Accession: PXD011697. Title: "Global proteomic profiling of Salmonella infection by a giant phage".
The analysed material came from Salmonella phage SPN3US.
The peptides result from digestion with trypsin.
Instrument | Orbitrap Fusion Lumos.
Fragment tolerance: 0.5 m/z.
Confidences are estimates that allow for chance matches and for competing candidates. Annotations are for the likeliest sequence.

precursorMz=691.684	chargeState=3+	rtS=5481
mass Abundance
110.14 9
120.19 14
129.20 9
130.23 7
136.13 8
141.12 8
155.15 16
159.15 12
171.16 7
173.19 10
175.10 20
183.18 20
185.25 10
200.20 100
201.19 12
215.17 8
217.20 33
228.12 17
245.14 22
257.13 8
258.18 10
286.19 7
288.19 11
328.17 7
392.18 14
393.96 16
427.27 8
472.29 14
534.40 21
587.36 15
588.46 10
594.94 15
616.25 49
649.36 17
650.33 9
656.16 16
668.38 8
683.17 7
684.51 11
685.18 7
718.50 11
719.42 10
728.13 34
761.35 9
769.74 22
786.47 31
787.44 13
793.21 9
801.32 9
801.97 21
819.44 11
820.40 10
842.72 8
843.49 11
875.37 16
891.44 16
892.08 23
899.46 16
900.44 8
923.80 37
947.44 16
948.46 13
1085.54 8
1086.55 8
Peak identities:
a(2)	200.20
y(15)+++	616.25
y(15)++	923.80
y(12)++	728.13
y(6)	786.47
y(4)	534.40
y(1)	175.10
b(2)	228.12
y(5)	649.36
y(7)	899.46
y(10)++	656.16
imm F	120.19
b(4)	472.29
y(6) M+1	787.44
imm W	159.15
y(11)++	684.51
y(2)	288.19
b(13)-H2O++	761.35
y(13)++	801.32
y(5) M+1	650.33
imm H	110.14
y(8)	1085.54
y(7) M+1	900.44
Call: NIPFM[Oxidation]SGPQWLHDFVLR [more likely than not] / NIPYMSGPQWLHDFVLR [less likely]
The evidence is split between these peptides.
Observed mass: 2072.030 Da